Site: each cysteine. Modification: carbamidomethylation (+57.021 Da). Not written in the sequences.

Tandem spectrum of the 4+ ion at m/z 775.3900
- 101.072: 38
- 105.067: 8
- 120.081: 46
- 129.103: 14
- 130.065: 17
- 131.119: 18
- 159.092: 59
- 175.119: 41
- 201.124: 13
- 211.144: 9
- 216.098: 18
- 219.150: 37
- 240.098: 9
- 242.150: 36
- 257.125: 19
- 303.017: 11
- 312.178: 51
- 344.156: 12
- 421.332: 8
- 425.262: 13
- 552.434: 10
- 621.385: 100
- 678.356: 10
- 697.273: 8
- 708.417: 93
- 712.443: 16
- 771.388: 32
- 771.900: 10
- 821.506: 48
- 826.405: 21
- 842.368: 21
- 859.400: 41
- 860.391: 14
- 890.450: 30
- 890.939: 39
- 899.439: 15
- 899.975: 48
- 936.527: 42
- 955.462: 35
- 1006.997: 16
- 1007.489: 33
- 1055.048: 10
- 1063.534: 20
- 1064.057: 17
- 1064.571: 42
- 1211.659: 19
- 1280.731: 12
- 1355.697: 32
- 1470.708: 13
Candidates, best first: {"LQETSNWLLSQQQADGSFQDLSPVIHR picked at isotope +1": "90%"}
Intensity explained: 76% | Precursor neutral mass: 3097.531 Da (M+1 peak) | Order taken from the database: L1-Q2, E3-W7, S10-Q11, A14-D15, G16-S17, P23-V24
Interpreted peaks:
621.385 → y5
708.417 → y6
159.092 → imm. W
312.178 → y2
821.506 → y7
120.081 → imm. F
1064.571 → y9
936.527 → y8
175.119 → y1
859.400 → b7
890.939 → y16-NH3²⁺
101.072 → imm. Q
242.150 → b2
955.462 → b8-NH3
771.388 → y14²⁺
1355.697 → y12
890.450 → y16-H2O²⁺
842.368 → b7-NH3
826.405 → y15-H2O²⁺
1063.534 → y19²⁺
257.125 → int(QQ)
1211.659 → y10
216.098 → int(SQ)
1006.997 → y18²⁺
899.439 → y16²⁺
201.124 → int(LS)
425.262 → y3
344.156 → int(SQQ)
678.356 → y12²⁺

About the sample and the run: The sample comes from Homo sapiens. Development of a rapid single-run LC-MS workflow (plasma proteome profiling) to quantify hundreds of plasma proteomes, including from finger-prick blood, with 20 min gradients. Runs include reproducibility replicates, repeated sampling of individuals over days and times of day, serum from individuals over time, dilution and contamination tests, and pre-fractionated plasma for a deep reference proteome. enzyme=trypsin. The fragmentation method was HCD.